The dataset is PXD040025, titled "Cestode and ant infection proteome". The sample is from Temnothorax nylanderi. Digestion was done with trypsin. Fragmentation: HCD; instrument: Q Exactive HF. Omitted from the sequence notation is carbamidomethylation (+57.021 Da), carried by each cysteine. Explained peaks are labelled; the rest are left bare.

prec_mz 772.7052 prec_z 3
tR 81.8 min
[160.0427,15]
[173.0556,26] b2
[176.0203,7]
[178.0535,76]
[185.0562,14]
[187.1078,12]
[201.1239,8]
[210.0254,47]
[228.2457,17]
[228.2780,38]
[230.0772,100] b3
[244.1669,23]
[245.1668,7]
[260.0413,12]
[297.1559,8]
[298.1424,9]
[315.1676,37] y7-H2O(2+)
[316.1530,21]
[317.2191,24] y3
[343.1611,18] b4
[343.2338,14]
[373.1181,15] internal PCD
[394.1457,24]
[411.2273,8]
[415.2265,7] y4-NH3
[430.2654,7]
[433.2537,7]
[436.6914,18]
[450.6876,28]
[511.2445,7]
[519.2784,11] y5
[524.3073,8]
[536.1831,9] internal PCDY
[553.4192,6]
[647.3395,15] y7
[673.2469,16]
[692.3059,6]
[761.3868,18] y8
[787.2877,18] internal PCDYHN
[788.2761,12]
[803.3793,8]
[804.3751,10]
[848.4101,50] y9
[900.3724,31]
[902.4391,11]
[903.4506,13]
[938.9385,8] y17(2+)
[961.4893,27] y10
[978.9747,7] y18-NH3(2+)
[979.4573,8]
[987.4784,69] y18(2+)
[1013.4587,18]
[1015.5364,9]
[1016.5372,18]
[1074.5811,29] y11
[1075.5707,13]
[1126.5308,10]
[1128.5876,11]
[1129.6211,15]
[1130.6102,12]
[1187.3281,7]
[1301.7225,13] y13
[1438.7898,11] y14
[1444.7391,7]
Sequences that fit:
  DGGIPCDYHNIILSNGASDGIK	secure
Calculated monoisotopic mass: 2315.0852 Da; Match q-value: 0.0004